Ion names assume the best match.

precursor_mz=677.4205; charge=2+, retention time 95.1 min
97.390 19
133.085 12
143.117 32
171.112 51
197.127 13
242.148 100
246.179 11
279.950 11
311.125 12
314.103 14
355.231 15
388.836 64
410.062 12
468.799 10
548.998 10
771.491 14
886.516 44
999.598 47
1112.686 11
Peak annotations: y2 = 246.179; y7 = 771.491; y8 = 886.516; y9 = 999.598; y10 = 1112.686; b2 = 171.112; b3 = 242.148; b4 = 355.231; a2 = 143.117
Likeliest peptide: GLALIDLIEGIVK
Assignment confidence: 99%
Error: -1.1 ppm
Cleavages seen: 6 of 12
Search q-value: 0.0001
Taxon: Saccharomyces cerevisiae
Precursor neutral mass: 1352.826 Da
Order taken from the database: G1-L2, L7-I11, V12-K13

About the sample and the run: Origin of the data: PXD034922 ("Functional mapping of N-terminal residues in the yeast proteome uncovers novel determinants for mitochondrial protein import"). Taxonomy: Saccharomyces cerevisiae. Protein cleavage by trypsin. Instrument and fragmentation method: Q Exactive, HCD.